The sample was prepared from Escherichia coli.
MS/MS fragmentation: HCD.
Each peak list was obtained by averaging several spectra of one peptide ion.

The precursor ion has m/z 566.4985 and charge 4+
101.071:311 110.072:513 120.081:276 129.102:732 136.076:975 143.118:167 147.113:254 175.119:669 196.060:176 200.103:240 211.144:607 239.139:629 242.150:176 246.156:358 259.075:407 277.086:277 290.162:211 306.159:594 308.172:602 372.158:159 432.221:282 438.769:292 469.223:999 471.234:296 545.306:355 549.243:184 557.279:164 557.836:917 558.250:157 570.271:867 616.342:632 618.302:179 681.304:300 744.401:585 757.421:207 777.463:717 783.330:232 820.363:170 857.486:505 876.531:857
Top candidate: GLHYFSDNKSEDGDQTYMR - 0.99
PTMs: none
Explained intensity: 43%
Cleavages seen: 9 of 18
Labelled peaks:
y3: 469.223
imm. Y: 136.076
y4: 570.271
y1: 175.119
b3: 308.172
y2: 306.159
imm. H: 110.072
imm. Q: 101.071
y5-17: 681.304
b4: 471.234
imm. F: 120.081
b14^2: 783.330
b3-18: 290.162
b5: 618.302
b7: 820.363
a2: 143.118